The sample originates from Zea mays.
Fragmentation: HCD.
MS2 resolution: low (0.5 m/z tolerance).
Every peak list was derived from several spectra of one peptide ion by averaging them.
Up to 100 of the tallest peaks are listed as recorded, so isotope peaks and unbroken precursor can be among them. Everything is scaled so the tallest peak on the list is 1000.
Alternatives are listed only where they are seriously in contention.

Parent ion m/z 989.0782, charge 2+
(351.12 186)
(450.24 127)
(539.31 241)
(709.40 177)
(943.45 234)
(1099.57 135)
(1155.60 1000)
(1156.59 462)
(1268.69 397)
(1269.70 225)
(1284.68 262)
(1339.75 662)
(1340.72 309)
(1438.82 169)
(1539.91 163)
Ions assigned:
y12 1155.60
y13 1268.69
y14 1339.75
y15 1438.82
y16 1539.91
b6 539.31
b8 709.40
y12 M+1 1156.59
y13 M+1 1269.70
y14 M+1 1340.72
Proposed peptide: GIPVATVAIGIAENAGLLAAR [very likely]
Modified residues: none | Molecular formula: C88H153N25O26 | Theoretical neutral mass: 1976.1419 Da | Bonds covered: 5 of 20 | Residues the ladder does not order: G1-A5, G10-R21